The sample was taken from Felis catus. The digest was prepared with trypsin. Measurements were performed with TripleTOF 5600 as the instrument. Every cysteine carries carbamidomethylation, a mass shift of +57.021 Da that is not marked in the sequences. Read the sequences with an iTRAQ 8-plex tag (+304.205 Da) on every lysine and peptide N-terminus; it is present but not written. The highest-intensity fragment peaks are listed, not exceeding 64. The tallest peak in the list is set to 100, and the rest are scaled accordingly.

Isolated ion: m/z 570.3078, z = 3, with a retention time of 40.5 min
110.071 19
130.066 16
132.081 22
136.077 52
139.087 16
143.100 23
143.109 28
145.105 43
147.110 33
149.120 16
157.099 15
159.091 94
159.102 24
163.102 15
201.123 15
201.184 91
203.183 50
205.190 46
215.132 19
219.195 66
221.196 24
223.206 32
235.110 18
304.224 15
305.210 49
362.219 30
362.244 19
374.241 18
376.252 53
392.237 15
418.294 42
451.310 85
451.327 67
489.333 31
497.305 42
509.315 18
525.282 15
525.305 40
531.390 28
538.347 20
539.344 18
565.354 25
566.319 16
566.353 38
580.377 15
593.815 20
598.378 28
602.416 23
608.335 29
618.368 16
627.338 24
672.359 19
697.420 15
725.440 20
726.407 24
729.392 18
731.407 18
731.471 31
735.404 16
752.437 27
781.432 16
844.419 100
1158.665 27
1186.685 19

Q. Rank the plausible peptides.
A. GYFGDIWDK (confident)

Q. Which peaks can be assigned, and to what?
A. 451.327 y1+, 566.353 y2+, 752.437 y3+, 362.244 b1+, 525.305 b2+, 672.359 b3+, 729.392 b4+, 844.419 b5+, 735.404 y3-NH3+, 497.305 a2+, 136.077 imm. Y, 159.091 imm. W

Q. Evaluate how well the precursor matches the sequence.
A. The calculated value is m/z 570.3100, and the resulting error is -3.9 ppm.

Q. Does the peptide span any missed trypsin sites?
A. Zero missed sites.

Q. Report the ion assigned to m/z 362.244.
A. The signal at m/z 362.244 is annotated b1+: the first residue (G), charge 1+.

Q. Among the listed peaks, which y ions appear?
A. y1, y2 and y3.